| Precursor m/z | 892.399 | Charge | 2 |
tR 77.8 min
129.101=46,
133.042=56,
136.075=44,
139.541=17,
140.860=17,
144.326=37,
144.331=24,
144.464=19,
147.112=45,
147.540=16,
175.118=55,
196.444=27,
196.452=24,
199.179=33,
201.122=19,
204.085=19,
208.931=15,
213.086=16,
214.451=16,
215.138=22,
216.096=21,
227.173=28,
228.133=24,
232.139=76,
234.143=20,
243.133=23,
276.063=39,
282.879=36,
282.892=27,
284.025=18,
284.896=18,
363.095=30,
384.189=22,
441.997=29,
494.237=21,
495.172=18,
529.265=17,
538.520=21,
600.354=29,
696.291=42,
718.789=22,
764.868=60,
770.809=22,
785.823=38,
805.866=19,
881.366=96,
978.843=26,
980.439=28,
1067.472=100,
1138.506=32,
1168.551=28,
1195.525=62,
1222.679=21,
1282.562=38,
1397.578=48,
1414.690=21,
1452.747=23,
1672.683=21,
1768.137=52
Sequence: LLC[Carbamidomethyl]DSGASVNASDFDGR
Match confidence: 99%
Mods: carbamidomethylation on C3
Formula: C72H114N22O29S
Theoretical neutral mass: 1782.7843 Da
Intensity explained: 42%
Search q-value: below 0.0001
Protein match: Uveal autoantigen with coiled-coil domains and ankyrin repeats (UACA, A0A671TN14)
Position in protein: 167-183
Taxon: Sparus aurata
Observed mass: 1782.783 Da
Residues the ladder does not order: N10-A11, S12-D13, F14-D15
Peak identities: 133.04 [imm C(cam)] | 175.12 [y1] | 199.18 [a2] | 216.10 [SGA internal] | 227.17 [b2] | 232.14 [y2] | 363.10 [C[Carbamidomethyl]DS internal] | 494.24 [y4] | 696.29 [y6] | 770.81 [y15-17^2] | 881.37 [y8] | 980.44 [y9] | 1067.47 [y10] | 1138.51 [y11] | 1195.53 [y12] | 1282.56 [y13] | 1397.58 [y14]

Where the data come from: The sample under study is from Sparus aurata. Recorded for this sample: material: skin mucus; treatment: hypoxia. The enzyme used for digestion was trypsin. Data acquired on Q Exactive.